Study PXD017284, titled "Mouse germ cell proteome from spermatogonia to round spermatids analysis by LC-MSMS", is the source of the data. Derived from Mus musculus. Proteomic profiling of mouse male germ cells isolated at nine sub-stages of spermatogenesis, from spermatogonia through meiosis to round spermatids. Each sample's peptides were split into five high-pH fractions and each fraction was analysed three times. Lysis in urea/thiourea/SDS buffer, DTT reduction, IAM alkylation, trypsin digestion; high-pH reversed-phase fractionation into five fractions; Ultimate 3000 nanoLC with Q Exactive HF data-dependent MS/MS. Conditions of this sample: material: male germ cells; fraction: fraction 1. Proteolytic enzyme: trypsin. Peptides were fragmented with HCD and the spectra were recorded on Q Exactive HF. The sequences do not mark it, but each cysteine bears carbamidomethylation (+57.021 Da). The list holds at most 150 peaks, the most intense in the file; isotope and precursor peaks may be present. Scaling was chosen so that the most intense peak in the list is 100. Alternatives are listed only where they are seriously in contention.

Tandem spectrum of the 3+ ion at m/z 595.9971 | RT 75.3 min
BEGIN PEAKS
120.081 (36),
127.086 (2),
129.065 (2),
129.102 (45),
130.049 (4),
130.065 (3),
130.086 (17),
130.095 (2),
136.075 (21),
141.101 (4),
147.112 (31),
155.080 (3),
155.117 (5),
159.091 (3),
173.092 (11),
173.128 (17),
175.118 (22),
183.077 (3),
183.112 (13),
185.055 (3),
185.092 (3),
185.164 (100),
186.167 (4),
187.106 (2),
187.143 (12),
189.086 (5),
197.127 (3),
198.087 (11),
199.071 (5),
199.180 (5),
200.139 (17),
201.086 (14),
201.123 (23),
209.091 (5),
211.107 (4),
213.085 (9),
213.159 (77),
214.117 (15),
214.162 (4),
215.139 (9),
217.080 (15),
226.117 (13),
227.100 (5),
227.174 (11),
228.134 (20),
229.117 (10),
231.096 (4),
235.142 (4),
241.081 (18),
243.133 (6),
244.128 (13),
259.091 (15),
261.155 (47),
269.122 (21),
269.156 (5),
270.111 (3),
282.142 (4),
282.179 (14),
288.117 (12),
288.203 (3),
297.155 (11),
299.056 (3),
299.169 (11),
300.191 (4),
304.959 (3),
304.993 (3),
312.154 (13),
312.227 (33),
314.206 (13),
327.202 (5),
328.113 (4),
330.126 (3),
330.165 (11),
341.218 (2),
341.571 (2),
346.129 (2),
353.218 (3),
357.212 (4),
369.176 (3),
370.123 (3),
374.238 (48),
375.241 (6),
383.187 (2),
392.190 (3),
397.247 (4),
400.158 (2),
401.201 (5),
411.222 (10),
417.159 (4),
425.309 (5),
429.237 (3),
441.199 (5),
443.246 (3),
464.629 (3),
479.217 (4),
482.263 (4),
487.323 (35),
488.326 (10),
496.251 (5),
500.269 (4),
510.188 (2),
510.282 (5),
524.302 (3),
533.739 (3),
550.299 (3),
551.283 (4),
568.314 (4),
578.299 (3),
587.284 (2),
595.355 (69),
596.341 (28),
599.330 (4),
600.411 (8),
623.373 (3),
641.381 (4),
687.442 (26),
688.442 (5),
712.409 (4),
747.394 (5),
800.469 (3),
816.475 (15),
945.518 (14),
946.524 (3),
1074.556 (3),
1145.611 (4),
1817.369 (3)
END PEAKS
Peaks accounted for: 147.112 [y1 +K]; 261.155 [y2 +N]; 374.238 [y3 +L]; 487.323 [y4 +I]; 600.411 [y5 +L]; 687.442 [y6 +S]; 816.475 [y7 +E]; 945.518 [y8 +E]; 1074.556 [y9 +E]; 1145.611 [y10 +A]; 213.159 [b2 +VI]; 312.227 [b3 +V]; 425.309 [b4 +L]; 641.381 [b6 +SE]; 712.409 [b7 +A]; 129.102 [y1-H2O]; 130.086 [y1-NH3]; 244.128 [y2-NH3]; 357.212 [y3-NH3]; 623.373 [b6-H2O]; 185.164 [a2]; 173.092 [internal EA-CO]; 173.128 [internal LS-CO]; 183.077 [internal EA-H2O]; 183.112 [internal LS-H2O]; 189.086 [internal SE-CO]; 199.071 [internal SE-H2O]; 199.180 [internal LI-CO]; 200.139 [internal LN-CO]; 201.086 [internal EA]; 201.123 [internal LS]; 217.080 [internal SE]; 227.174 [internal LI]; 228.134 [internal LN]; 231.096 [internal EE-CO]; 241.081 [internal EE-H2O]; 259.091 [internal EE]; 282.179 [internal VLS-H2O]; 288.117 [internal SEA]; 300.191 [internal VLS]; 312.154 [internal LSE-H2O]; 314.206 [internal SLI]; 330.126 [internal EAE]; 330.165 [internal LSE]; 341.218 [internal ILN]; 401.201 [internal LSEA]; 417.159 [internal SEAE]; 443.246 [internal ESLI]; 186.167 [a2 isotope]; 214.162 [b2 isotope]; 375.241 [y3 isotope]; 488.326 [y4 isotope]; 688.442 [y6 isotope]; 946.524 [y8 isotope]
Peptide candidates:
1) VIVLSEAEEESLILNK (99%)
Formula: C79H136N18O28 | Bond coverage: 13 of 15 | Measured neutral mass: 1784.969 Da